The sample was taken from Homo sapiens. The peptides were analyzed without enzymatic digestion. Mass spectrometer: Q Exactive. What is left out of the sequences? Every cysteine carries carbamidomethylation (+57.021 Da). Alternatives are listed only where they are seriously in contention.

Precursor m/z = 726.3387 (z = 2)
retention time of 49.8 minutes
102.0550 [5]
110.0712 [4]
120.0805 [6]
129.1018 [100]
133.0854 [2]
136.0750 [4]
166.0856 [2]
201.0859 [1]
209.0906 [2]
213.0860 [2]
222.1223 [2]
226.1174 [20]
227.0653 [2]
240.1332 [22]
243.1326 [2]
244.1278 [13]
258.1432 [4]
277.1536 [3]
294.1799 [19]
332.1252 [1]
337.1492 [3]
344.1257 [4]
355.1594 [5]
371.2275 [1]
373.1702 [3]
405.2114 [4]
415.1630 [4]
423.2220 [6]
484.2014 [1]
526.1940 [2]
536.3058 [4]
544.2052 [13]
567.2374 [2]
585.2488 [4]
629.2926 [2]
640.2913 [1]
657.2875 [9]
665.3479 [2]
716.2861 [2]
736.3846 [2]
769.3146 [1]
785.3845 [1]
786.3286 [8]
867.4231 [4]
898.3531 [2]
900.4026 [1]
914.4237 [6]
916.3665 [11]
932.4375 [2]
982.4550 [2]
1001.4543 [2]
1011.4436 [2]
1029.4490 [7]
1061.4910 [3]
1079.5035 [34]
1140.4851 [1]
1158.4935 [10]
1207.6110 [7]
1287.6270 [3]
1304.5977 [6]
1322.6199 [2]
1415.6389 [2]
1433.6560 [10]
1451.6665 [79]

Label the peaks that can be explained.
- y1 +F, 166.09
- y2 +K, 294.18
- y3 +E, 423.22
- y4 +I, 536.31
- y5 +E, 665.35
- y6 +A, 736.38
- y7 +M, 867.42
- y8 +D, 982.46
- y9 +P, 1079.50
- y11 +DK, 1322.62
- b3 +[Acetyl]-SDK, 373.17
- b5 +PD, 585.25
- b6 +M, 716.29
- b8 +AE, 916.37
- b9 +I, 1029.45
- b10 +E, 1158.49
- y2-NH3, 277.15
- y3-H2O, 405.21
- y9-H2O, 1061.49
- b2-H2O, 227.07
- b3-H2O, 355.16
- b5-H2O, 567.24
- b7-H2O, 769.31
- b8-H2O, 898.35
- b9-H2O, 1011.44
- b10-H2O, 1140.49
- a1, 102.06
- a9, 1001.45
- p, 1451.67
- internal MAE, 332.13
- internal PDM, 344.13
- internal IEK, 371.23
- internal PDMA, 415.16
- internal PDMAE, 544.21
- internal PDMAEI, 657.29
- imm. F, 120.08

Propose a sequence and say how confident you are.
[Acetyl]-SDKPDMAEIEKF - 99%

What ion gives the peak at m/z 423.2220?
m/z 423.2220 is due to y3, that is, the last 3 residues (EKF), charge 1+.